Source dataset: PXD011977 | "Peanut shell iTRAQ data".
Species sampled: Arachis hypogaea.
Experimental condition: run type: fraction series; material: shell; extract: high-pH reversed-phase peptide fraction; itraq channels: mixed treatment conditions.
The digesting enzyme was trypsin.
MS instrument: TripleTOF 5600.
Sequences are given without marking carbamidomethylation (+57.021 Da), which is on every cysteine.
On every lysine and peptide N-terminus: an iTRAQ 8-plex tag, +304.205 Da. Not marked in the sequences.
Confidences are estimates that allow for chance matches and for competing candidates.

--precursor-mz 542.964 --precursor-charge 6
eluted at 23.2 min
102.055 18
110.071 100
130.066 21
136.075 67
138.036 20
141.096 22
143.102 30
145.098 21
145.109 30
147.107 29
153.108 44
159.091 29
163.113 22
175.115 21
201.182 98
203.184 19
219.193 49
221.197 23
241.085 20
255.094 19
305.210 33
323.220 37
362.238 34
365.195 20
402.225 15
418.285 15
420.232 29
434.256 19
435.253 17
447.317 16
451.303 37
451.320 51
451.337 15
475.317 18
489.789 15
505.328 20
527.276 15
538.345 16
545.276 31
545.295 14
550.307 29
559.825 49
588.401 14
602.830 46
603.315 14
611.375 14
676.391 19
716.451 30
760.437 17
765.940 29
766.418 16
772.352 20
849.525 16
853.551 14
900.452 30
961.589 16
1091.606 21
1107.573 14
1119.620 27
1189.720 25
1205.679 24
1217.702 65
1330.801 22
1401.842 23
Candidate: GILQHHQVIAEFEEIPEENRQK
Match confidence: 99%
Modified residues: only the fixed ones
Chemical formula: C130[13C]14H230N40[15N]2O43
Theoretical neutral mass: 3251.7512 Da
Bond coverage: 13 of 21
Neutral mass: 3251.740 Da
Fragment assignments: 451.320 (y1), 849.525 (y4), 489.789 (y5(2+)), 602.830 (y7(2+)), 402.225 (y7(3+)), 362.238 (b1), 475.317 (b2), 588.401 (b3), 716.451 (b4), 559.825 (b7(2+)), 1217.702 (b8), 1330.801 (b9), 1401.842 (b10), 765.940 (b11(2+)), 545.295 (y6-H2O(2+)), 447.317 (a2), 1189.720 (a8), 365.195 (int. HQV), 102.055 (E immonium), 110.071 (H immonium)